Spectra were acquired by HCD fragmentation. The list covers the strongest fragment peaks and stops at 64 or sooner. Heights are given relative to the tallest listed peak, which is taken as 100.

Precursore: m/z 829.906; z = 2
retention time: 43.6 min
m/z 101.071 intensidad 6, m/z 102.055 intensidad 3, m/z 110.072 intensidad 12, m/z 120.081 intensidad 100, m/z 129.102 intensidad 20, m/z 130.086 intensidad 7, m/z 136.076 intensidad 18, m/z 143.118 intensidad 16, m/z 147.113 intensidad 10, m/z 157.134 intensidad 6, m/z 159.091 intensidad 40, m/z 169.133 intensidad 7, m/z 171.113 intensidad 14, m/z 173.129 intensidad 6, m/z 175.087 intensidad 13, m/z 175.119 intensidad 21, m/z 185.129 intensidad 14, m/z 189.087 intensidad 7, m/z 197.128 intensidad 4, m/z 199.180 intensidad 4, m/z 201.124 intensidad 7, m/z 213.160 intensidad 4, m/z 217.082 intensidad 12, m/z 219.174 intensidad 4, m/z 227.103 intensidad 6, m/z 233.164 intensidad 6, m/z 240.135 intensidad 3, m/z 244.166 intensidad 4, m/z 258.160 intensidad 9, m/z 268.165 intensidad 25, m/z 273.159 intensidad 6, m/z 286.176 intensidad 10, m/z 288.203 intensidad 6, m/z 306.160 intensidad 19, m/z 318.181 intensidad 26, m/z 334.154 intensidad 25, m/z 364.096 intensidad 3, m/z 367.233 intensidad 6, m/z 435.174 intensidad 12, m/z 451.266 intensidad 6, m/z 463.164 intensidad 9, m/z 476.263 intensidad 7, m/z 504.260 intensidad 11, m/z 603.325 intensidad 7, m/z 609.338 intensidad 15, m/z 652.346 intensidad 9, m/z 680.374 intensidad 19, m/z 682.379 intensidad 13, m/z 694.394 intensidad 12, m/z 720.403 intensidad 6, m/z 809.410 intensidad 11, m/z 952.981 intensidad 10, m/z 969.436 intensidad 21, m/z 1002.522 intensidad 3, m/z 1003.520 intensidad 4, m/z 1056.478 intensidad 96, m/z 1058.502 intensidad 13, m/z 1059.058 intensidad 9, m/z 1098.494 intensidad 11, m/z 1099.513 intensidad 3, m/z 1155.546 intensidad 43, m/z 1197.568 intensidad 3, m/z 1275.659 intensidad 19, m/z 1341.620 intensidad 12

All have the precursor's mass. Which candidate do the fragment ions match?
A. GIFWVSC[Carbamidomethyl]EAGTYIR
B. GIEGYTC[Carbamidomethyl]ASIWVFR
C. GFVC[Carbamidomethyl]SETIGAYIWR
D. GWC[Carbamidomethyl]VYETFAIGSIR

The answer is A, GIFWVSC[Carbamidomethyl]EAGTYIR. Matched b and y ions stand at 14 for A, 2 for B, 1 for C and 2 for D.

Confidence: confident, 99%
Peaks accounted for:
102.055	imm E
120.081	imm F
136.076	imm Y
143.118	a2
159.091	imm W
171.113	b2
175.119	y1
288.203	y2
306.160	internal FW-28
318.181	b3
334.154	internal FW
451.266	y3
476.263	a4
504.260	b4
603.325	b5
609.338	y5
680.374	y6
809.410	y7
969.436	y8
1056.478	y9
1155.546	y10
1341.620	y11